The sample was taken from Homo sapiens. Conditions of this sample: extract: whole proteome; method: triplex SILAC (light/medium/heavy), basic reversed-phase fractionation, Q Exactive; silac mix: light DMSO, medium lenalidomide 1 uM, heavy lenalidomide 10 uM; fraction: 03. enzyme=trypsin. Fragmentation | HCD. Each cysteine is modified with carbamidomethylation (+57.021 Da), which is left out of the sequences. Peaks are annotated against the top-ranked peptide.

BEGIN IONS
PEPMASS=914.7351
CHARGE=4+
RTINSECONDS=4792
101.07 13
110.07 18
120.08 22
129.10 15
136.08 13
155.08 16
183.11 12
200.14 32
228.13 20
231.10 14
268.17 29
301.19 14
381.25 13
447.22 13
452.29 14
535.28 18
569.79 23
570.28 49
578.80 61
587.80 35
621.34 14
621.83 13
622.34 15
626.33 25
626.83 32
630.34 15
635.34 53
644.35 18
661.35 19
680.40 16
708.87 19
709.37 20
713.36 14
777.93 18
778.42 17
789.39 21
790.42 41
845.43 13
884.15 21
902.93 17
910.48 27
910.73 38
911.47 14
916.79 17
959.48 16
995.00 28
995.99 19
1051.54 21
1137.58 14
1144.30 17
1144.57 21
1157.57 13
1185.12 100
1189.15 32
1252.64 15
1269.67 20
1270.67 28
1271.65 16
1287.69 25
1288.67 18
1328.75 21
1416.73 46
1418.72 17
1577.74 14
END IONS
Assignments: 447.22 -> y5, 661.35 -> y7 +LT, 1416.73 -> y14, 708.87 -> y14(2+), 845.43 -> y16(2+) +LC, 902.93 -> y17(2+) +D, 959.48 -> y18(2+) +L, 995.00 -> y19(2+) +A, 1051.54 -> y20(2+) +L, 1185.12 -> y23(2+) +PGI, 790.42 -> y23(3+), 228.13 -> b2 +QV, 622.34 -> b6, 587.80 -> b12(2+), 1287.69 -> b13 +I, 644.35 -> b13(2+), 777.93 -> b16(2+) +PGI, 129.10 -> y1-18, 911.47 -> b9-18, 535.28 -> b11-18(2+), 1157.57 -> b12-17, 578.80 -> b12-18(2+), 1269.67 -> b13-18, 1270.67 -> b13-17, 635.34 -> b13-18(2+), 101.07 -> a1, 200.14 -> a2, 910.48 -> precursor-17(4+), 155.08 -> PG internal, 268.17 -> IPG internal, 381.25 -> IPGI internal, 452.29 -> PGILA internal, 110.07 -> Imm-H, 709.37 -> y14(2+) M+1, 910.73 -> precursor-17(4+) M+1
Best hit: QVASHVGLHSASIPGILALDLCPSDTNKILTGGADK (prob. 90%)
Mods: only the fixed ones
Chemical formula: C158H263N45O52S
Calculated monoisotopic mass: 3654.9039 Da
Precursor mass error: +2.0 ppm
Taxon: Homo sapiens